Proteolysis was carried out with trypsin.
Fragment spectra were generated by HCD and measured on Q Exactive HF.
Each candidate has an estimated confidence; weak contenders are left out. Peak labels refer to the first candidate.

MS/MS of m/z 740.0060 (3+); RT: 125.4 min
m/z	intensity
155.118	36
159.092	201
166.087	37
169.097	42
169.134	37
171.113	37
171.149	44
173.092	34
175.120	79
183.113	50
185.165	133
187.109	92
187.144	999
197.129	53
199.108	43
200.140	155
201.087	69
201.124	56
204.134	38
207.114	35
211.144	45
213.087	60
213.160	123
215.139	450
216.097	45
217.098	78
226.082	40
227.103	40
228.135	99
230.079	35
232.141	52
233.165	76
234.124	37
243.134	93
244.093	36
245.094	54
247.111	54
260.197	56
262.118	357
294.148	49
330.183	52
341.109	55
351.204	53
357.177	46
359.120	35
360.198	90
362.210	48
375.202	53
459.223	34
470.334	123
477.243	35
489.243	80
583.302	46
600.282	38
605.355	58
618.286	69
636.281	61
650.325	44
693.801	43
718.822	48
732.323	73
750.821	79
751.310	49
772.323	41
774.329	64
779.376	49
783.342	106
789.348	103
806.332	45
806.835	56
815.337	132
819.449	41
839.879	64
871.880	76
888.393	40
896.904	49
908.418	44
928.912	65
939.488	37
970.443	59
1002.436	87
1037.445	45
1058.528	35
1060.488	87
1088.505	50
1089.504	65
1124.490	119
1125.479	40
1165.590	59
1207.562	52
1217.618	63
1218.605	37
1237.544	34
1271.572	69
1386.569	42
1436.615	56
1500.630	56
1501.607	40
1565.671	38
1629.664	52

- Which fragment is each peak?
  187.144 [a2], 197.129 [b2-H2O], 215.139 [b2], 294.148 [y2], 341.109 [END-H2O internal], 357.177 [NIE internal], 359.120 [END internal], 362.210 [b3], 375.202 [LFN internal], 459.223 [b4-NH3], 636.281 [y10²⁺], 650.325 [y5], 693.801 [y11²⁺], 718.822 [y12-CH4SO²⁺], 750.821 [y12²⁺], 779.376 [y6], 783.342 [y13-CH4SO²⁺], 806.332 [y13-H2O²⁺], 806.835 [y13-NH3²⁺], 815.337 [y13²⁺], 839.879 [y14-CH4SO²⁺], 871.880 [y14²⁺], 896.904 [y15-CH4SO²⁺], 908.418 [y7], 928.912 [y15²⁺], 970.443 [y16-CH4SO²⁺], 1002.436 [y16²⁺], 1037.445 [y8], 1060.488 [y9-CH4SO], 1124.490 [y9], 1207.562 [y10-CH4SO], 1271.572 [y10], 1386.569 [y11], 1500.630 [y12], 1565.671 [y13-CH4SO], 1629.664 [y13]

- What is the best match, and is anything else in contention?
  TLFNIENDFSEEEREAM(ox)K
Confidence: near certain